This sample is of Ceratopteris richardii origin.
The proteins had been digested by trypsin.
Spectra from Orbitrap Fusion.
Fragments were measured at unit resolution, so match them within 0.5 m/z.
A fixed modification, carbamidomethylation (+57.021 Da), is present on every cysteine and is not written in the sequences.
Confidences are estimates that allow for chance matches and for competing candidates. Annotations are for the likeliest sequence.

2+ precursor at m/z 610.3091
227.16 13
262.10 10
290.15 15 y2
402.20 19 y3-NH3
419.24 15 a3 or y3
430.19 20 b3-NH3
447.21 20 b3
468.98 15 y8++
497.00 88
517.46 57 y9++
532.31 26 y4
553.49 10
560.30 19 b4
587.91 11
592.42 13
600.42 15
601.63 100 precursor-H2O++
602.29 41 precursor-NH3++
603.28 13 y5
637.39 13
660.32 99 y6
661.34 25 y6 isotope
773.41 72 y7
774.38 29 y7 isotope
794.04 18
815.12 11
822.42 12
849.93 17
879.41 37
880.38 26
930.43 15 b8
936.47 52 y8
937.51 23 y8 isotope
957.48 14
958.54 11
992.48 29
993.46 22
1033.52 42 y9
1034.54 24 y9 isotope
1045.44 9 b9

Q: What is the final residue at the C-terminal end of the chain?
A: Arginine (R).

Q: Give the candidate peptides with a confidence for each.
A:
* WPYLGAIEDR, 0.99